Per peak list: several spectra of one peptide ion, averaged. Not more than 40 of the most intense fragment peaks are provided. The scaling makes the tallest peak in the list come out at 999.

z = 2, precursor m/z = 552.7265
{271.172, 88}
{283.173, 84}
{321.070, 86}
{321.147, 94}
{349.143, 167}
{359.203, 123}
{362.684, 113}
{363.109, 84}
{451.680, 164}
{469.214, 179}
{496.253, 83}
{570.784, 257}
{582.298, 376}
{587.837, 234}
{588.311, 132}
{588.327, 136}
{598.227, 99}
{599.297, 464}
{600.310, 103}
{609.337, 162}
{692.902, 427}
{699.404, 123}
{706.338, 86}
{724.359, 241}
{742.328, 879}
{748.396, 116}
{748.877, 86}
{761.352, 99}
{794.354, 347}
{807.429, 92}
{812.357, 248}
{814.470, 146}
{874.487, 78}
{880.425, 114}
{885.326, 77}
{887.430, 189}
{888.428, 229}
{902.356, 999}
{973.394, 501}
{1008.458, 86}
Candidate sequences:
  MAC[Carbamidomethyl]C[Carbamidomethyl]LMYR (almost certain, 99%)
Modified residues: carbamidomethylation on C3 and carbamidomethylation on C4
Molecular formula: C44H73N13O12S4
Theoretical neutral mass: 1103.4384 Da
Backbone bonds with an ion: 5 of 7
Stretches of unproven order: M6-R8
Peak labels:
  902.356 y6
  742.328 y5
  973.394 y7
  582.298 y4
  469.214 y3
  451.680 y6(2+)
  321.147 y2-17
  363.109 b3
  885.326 y6-17

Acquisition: Sampled organism(s): Zea mays. Fragment ions were generated by CID.